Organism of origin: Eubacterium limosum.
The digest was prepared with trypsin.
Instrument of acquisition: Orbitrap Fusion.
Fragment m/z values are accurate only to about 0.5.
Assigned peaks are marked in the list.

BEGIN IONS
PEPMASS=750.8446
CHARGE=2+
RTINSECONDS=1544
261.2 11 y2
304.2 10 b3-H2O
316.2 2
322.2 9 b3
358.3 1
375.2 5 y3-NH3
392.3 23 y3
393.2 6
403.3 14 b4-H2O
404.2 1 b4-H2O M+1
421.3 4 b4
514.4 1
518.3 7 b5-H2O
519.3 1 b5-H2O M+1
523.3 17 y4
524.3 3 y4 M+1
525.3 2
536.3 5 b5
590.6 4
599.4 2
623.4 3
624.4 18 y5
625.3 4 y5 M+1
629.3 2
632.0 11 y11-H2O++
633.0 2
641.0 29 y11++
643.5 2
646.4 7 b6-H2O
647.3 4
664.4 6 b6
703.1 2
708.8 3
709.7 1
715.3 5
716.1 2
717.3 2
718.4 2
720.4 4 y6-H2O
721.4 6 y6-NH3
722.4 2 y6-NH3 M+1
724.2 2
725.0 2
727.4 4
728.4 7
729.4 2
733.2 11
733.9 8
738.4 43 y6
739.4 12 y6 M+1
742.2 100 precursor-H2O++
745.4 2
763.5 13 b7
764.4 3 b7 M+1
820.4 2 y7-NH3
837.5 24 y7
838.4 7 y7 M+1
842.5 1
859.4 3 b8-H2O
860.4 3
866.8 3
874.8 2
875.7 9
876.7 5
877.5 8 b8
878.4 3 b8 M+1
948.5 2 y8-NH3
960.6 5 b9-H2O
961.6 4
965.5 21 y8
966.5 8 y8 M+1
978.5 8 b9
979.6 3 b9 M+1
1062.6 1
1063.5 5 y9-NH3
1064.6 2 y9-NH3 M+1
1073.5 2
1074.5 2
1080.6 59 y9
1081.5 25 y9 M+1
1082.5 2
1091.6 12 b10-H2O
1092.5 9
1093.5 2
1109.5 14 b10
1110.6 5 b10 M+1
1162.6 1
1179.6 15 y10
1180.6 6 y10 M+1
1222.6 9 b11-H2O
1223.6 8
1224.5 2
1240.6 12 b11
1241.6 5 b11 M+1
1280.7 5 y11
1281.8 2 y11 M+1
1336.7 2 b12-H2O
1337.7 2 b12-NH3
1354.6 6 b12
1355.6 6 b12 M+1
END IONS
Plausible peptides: {"GYTVDQVNTMMNK": 0.99}
Elemental formula: C62H101N17O22S2
Calculated monoisotopic mass: 1499.6748 Da
Mass error: -0.1 ppm
Explained intensity: 83%
Protein match: Acetate kinase (ackA, A0AAC9QVB0)
Residues: 257-269
Species: Eubacterium limosum
Measured neutral mass: 1499.675 Da